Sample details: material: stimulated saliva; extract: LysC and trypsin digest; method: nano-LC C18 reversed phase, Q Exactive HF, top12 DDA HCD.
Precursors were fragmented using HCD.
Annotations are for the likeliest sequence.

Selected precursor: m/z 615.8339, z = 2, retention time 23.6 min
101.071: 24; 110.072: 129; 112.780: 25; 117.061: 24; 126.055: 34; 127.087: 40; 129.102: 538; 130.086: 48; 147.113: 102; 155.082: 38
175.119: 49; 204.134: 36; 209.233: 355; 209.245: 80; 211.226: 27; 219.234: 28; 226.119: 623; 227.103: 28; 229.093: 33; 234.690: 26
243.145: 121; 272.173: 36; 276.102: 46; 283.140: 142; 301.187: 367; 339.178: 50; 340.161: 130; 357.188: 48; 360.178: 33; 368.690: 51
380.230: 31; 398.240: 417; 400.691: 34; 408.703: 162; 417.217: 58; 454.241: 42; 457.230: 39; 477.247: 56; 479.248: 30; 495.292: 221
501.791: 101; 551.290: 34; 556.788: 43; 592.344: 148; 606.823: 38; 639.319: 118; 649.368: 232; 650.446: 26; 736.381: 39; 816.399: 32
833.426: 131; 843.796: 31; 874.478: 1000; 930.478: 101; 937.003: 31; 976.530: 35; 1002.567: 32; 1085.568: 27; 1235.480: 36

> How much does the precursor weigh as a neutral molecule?
1229.653 Da, obtained as 2 × (m/z − 1.00728).

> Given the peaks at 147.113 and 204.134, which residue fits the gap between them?
The match is glycine (G): gap 57.021, residue mass 57.021.

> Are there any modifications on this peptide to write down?
No, none to report.

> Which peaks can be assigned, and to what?
y1+ 147.113; y2+ 204.134; y3+ 301.187; y4+ 398.240; y5+ 495.292; y6+ 592.344; y7+ 649.368; y9+ 874.478; y10+ 1002.567; y10++ 501.791; b3+ 229.093; b4+ 357.188; b5+ 454.241; b7+ 639.319; b8+ 736.381; b8++ 368.690; b9+ 833.426; b9++ 417.217; b10+ 930.478; y1-H2O+ 129.102; y1-NH3+ 130.086; y4-H2O+ 380.230; b4-H2O+ 339.178; b4-NH3+ 340.161; b6-NH3++ 283.140; b8-NH3++ 360.178; b9-NH3+ 816.399; b9-NH3++ 408.703; b10-NH3++ 457.230; parent-H2O++ 606.823; internal GP-CO 127.087; internal GP 155.082; internal PQ 226.119; internal NK 243.145; internal PQGPP 477.247; imm(Q) 101.071

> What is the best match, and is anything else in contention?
{"GGNKPQGPPPPGK": "near certain"}

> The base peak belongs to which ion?
What appears at m/z 874.478 is y9+, namely the last 9 residues (PQGPPPPGK), charge 1+.

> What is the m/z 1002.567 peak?
m/z 1002.567 is y10+: the last 10 residues (KPQGPPPPGK), charge 1+.

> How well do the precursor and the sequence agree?
Calc. m/z 615.8331, error +1.3 ppm.

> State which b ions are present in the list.
b3, b4, b5, b7, b8, b9 and b10.